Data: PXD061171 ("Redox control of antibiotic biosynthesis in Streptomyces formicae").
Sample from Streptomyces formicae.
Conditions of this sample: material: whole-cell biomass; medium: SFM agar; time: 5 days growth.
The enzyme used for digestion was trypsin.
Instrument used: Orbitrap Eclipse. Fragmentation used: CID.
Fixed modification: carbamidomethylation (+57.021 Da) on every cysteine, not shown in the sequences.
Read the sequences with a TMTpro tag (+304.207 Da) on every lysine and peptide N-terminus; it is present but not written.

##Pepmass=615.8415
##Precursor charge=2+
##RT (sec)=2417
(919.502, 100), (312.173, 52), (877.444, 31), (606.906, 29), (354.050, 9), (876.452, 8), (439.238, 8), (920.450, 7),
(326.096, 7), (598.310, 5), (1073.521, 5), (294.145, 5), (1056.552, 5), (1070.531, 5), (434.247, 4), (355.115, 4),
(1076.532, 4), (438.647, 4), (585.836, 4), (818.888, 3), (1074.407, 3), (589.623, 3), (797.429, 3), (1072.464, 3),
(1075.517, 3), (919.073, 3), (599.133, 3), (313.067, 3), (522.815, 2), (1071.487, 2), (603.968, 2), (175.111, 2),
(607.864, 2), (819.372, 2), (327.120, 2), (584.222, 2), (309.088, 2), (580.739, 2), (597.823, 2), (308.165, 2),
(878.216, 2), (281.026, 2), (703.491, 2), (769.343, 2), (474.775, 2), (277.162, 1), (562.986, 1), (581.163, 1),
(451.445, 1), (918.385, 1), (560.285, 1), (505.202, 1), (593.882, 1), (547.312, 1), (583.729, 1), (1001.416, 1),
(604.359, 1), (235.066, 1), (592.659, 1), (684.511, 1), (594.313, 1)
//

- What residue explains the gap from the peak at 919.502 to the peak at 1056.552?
  A gap of 137.050 fits histidine (H), residue mass 137.059.

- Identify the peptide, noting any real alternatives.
    ELGVTDHR, probability 0.98

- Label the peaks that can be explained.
  b6+ 919.50 | y2+ 312.17 | b7+ 1056.55 | b1+ 434.25 | y7+ 797.43 | y1+ 175.11 | b3+ 604.36